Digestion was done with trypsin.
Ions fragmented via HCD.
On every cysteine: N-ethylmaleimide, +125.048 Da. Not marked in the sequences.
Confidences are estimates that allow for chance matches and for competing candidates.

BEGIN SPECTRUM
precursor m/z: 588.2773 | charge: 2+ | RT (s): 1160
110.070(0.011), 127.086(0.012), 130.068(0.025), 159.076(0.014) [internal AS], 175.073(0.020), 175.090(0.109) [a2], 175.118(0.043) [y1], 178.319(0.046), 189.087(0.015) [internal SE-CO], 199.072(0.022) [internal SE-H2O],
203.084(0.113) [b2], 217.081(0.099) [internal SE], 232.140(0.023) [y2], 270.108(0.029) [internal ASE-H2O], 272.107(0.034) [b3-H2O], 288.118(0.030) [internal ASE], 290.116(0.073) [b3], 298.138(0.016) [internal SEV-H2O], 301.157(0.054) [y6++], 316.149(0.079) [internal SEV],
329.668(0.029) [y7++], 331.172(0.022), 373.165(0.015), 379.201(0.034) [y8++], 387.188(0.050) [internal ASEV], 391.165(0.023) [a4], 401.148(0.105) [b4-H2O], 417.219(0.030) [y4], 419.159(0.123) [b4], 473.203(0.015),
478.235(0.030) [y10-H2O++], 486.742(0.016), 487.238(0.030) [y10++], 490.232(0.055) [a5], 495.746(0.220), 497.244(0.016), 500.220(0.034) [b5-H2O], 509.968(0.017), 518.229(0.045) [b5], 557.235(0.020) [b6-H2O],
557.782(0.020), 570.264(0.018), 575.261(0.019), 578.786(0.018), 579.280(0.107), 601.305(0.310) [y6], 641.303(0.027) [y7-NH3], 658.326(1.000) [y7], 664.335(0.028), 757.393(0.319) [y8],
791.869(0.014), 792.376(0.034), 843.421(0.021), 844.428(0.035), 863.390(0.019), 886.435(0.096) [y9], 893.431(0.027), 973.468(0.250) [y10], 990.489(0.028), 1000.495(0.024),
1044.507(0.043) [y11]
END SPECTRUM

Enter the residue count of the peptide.
Residues: 12.

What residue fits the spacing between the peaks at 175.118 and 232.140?
Spacing 57.022 -> glycine (G), residue mass 57.021.

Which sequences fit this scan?
MASEVGPSGQGR
How sure: almost certain, 99%

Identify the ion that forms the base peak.
Peak m/z 658.326 -> y7: the last 7 residues (GPSGQGR), charge 1+.

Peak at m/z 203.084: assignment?
m/z 203.084 corresponds to b2, i.e. the first 2 residues (MA), charge 1+.

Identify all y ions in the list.
y1, y2, y4, y6, y7, y8, y9, y10 and y11.

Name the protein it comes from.
BY PROTMAP: gi|472586745|gb|EMS24264.1| GTPase activating protein [Rhodosporidium toruloides NP11] gi|647398159|emb|CDR41786.1| RHTO0S06e06304g1_1 [Rhodosporidium toruloides] (FGENESH: predicted gene_3.433, A0A0K3CFZ6, Rhodotorula toruloides), residues 472 to 483.